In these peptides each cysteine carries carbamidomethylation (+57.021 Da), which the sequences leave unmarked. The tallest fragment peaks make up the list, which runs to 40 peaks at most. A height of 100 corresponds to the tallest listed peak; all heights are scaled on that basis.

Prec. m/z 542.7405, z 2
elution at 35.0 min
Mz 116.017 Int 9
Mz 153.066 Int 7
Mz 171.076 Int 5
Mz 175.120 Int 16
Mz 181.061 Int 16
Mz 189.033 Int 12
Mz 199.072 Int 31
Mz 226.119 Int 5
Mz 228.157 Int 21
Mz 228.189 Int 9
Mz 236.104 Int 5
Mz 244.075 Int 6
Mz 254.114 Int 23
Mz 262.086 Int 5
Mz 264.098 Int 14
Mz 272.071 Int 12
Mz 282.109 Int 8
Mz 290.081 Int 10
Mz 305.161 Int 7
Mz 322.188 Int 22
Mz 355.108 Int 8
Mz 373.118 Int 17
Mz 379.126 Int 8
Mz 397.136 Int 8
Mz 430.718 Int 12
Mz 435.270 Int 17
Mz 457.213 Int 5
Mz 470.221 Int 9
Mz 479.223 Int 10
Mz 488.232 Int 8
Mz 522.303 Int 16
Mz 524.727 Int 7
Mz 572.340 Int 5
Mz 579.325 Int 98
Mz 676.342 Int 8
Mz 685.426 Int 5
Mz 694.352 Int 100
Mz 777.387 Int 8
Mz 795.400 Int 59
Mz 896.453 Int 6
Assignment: [Formyl]-CTTDGSLFR
Estimated probability: 0.90
Calculated monoisotopic mass: 1083.4655 Da; Mass error: +0.9 ppm; Matched intensity: 63%; Cleavages seen: 8 of 8; Neutral mass: 1083.466 Da
Assignments:
Mz 116.017 Int 9 (n/a)
Mz 153.066 Int 7 (n/a)
Mz 171.076 Int 5 (n/a)
Mz 175.120 Int 16 (y1+)
Mz 181.061 Int 16 (n/a)
Mz 189.033 Int 12 (b1+)
Mz 199.072 Int 31 (n/a)
Mz 226.119 Int 5 (n/a)
Mz 228.157 Int 21 (n/a)
Mz 228.189 Int 9 (n/a)
Mz 236.104 Int 5 (n/a)
Mz 244.075 Int 6 (n/a)
Mz 254.114 Int 23 (n/a)
Mz 262.086 Int 5 (a2+)
Mz 264.098 Int 14 (n/a)
Mz 272.071 Int 12 (b2-H2O+)
Mz 282.109 Int 8 (n/a)
Mz 290.081 Int 10 (b2+)
Mz 305.161 Int 7 (y2-NH3+)
Mz 322.188 Int 22 (y2+)
Mz 355.108 Int 8 (n/a)
Mz 373.118 Int 17 (b3-H2O+)
Mz 379.126 Int 8 (n/a)
Mz 397.136 Int 8 (n/a)
Mz 430.718 Int 12 (n/a)
Mz 435.270 Int 17 (y3+)
Mz 457.213 Int 5 (n/a)
Mz 470.221 Int 9 (n/a)
Mz 479.223 Int 10 (n/a)
Mz 488.232 Int 8 (n/a)
Mz 522.303 Int 16 (y4+)
Mz 524.727 Int 7 (n/a)
Mz 572.340 Int 5 (n/a)
Mz 579.325 Int 98 (y5+)
Mz 676.342 Int 8 (y6-H2O+)
Mz 685.426 Int 5 (n/a)
Mz 694.352 Int 100 (y6+)
Mz 777.387 Int 8 (y7-H2O+)
Mz 795.400 Int 59 (y7+)
Mz 896.453 Int 6 (y8+)

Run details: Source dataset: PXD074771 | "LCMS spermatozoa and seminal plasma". This sample is of Equus caballus origin. Conditions of this sample: material: seminal plasma. The proteins had been digested by trypsin. Instrument = Q Exactive HF; fragmentation = HCD.